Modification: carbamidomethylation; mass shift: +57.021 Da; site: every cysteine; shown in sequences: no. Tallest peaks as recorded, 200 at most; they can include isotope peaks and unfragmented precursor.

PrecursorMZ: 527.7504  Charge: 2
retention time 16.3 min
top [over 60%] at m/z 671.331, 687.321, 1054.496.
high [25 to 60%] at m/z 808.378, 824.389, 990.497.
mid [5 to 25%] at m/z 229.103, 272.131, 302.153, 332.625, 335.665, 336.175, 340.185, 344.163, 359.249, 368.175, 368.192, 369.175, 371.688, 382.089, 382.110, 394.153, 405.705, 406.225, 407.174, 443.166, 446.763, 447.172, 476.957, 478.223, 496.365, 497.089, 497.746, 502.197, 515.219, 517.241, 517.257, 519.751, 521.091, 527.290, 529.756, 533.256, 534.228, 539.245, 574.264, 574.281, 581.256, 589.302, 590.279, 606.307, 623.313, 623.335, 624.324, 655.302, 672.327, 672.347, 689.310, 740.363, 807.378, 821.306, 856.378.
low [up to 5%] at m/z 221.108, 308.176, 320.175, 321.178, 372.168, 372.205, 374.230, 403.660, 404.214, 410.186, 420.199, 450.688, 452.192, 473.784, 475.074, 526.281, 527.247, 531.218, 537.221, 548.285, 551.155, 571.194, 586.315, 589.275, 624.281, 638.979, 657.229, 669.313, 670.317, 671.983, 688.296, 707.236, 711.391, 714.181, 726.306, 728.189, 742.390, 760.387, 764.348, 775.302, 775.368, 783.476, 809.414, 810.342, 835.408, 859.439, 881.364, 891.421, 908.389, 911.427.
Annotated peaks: 533.256 y(4), 590.279 y(5), 687.321 y(6), 344.163 y(6)^2, 824.389 y(7), 478.223 y(8)^2, 368.175 b(3), 272.131 y(2)-17, 372.205 y(3)-64, 526.281 y(5)-64, 760.387 y(7)-64, 340.185 a(3), 1054.496 precursor
Leading candidate: VMHPGPM(+15.99)NR
Match confidence: 0.98
Modifications: oxidation on M7 | Chemical formula: C43H71N15O12S2 | Monoisotopic mass: 1053.4848 Da | Precursor mass error: +1.4 ppm | Backbone bonds with an ion: 5 of 8 | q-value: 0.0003 | Species: Caulobacter vibrioides

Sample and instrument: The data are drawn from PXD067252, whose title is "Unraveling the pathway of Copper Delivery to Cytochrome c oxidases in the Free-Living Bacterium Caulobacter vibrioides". The sample was sourced from Caulobacter vibrioides NA1000. Sample details: strain: NA1000; material: whole cells. Cleaved with trypsin. The spectra were recorded on timsTOF Pro.